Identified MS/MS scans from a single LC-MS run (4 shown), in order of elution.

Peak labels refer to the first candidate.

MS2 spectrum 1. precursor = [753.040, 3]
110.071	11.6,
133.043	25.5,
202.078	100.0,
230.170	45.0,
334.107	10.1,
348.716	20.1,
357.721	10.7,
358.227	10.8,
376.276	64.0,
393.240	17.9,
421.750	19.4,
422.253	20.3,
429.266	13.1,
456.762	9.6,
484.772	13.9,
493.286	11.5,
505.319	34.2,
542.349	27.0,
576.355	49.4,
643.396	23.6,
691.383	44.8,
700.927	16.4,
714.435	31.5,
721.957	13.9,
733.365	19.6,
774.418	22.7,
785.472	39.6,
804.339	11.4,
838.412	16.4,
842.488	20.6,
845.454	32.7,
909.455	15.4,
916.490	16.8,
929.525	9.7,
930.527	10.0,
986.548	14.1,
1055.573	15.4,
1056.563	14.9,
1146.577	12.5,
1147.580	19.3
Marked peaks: 376.28 is y1, 505.32 is y2, 576.36 is y3, 691.38 is y4, 838.41 is y5, 909.46 is y6, 358.23 is b1, 429.27 is b2, 542.35 is b3, 643.40 is b4, 714.44 is b5, 785.47 is b6, 842.49 is b7, 929.53 is b8, 986.55 is b9, 1146.58 is b10, 774.42 is y5-64, 845.45 is y6-64, 916.49 is y7-64, 334.11 is internal-AM[Oxidation]D, 133.04 is imm. C(cam), 230.17 is tag ion, 930.53 is b8 isotope
Top hit: [TMT6plex]-QAITAAGSGC[Carbamidomethyl]MAAM[Oxidation]DAEK[TMT6plex] (secure)

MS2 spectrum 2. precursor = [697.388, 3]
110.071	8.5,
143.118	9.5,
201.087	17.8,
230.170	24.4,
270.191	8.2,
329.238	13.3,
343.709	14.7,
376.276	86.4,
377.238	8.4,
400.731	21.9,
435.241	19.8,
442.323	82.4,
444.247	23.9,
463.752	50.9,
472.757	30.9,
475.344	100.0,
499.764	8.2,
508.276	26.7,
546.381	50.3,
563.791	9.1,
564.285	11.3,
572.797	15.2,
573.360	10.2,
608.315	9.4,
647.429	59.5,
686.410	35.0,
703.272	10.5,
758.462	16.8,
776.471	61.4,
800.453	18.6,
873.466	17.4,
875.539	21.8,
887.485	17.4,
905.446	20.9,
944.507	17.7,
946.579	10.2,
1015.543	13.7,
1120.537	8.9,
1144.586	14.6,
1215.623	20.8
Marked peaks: 376.28 is y1, 475.34 is y2, 546.38 is y3, 647.43 is y4, 776.47 is y5, 875.54 is y6, 946.58 is y7, 329.24 is b1, 442.32 is b2, 686.41 is b4, 800.45 is b5, 887.49 is b6, 944.51 is b7, 1015.54 is b8, 1144.59 is b9, 1215.62 is b10, 758.46 is y5-18, 201.09 is internal-AE, 230.17 is tag ion
Top hit: [TMT6plex]-VLPM[Oxidation]NSGAEAVETAVK[TMT6plex] (secure)
Apparently also in the isolation window: [TMT6plex]-FPVEGNVTNPNNEYIR, charge 3, m/z 698.03; its peaks: 573.36 is b3, 873.47 is b6, 905.45 is y7, 1120.54 is y9

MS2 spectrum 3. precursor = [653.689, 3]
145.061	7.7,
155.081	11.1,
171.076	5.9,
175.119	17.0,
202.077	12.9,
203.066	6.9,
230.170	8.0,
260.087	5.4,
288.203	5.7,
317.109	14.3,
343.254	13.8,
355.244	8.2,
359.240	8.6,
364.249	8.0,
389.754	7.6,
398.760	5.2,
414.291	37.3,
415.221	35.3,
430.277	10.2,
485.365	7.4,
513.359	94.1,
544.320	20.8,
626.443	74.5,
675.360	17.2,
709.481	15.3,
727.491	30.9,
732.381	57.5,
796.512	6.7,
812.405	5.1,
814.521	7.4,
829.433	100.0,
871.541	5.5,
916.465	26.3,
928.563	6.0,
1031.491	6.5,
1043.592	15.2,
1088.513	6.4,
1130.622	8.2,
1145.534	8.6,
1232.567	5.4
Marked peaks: 175.12 is y1, 288.20 is y2, 359.24 is y3, 430.28 is y4, 544.32 is y5, 675.36 is y6, 732.38 is y7, 829.43 is y8, 415.22 is y8^2+, 916.47 is y9, 1031.49 is y10, 1088.51 is y11, 1145.53 is y12, 1232.57 is y13, 343.25 is b1, 414.29 is b2, 513.36 is b3, 626.44 is b4, 727.49 is b5, 814.52 is b6, 871.54 is b7, 928.56 is b8, 1043.59 is b9, 1130.62 is b10, 812.41 is y8-17, 709.48 is b5-18, 796.51 is b6-18, 485.37 is a3, 145.06 is internal-SG, 155.08 is internal-PG, 203.07 is internal-DS, 260.09 is internal-GDS, 317.11 is internal-SGGD, 230.17 is tag ion
Top hit: [TMT6plex]-IAVLTSGGDSPGMNAALR (secure)

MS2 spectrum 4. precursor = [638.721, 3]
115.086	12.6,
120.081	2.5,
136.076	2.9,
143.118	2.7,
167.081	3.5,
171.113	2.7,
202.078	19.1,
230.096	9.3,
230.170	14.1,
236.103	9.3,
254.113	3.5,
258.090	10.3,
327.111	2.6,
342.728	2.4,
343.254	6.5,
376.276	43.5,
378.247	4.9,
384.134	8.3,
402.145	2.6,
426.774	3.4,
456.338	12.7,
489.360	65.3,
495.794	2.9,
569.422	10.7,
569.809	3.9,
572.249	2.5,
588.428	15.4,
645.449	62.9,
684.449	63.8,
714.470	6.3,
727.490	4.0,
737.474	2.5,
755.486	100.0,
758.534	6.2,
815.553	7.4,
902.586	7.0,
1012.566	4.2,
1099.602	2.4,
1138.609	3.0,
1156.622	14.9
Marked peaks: 376.28 is y1, 489.36 is y2, 588.43 is y3, 645.45 is y4, 758.53 is y5, 815.55 is y6, 902.59 is y7, 343.25 is b1, 456.34 is b2, 569.42 is b3, 684.45 is b4, 755.49 is b5, 1012.57 is b7, 1099.60 is b8, 1156.62 is b9, 737.47 is b5-18, 1138.61 is b9-18, 727.49 is a5, 143.12 is internal-GL-28, 171.11 is internal-GL, 230.10 is internal-PC[Carbamidomethyl]-28, 258.09 is internal-PC[Carbamidomethyl], 402.15 is internal-PC[Carbamidomethyl]SG, 572.25 is internal-PC[Carbamidomethyl]SGLG, 230.17 is tag ion
Top hit: [TMT6plex]-LLIDAPC[Carbamidomethyl]SGLGVLK[TMT6plex] (secure)

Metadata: The sample was obtained from Chryseobacterium sp. P567. The sample: strain: WX1; material: cells; time: 24 h; medium: doxycycline degradation medium. Digestion: trypsin. The peptide ions were fragmented by HCD; the mass spectrometer was Orbitrap Exploris 480.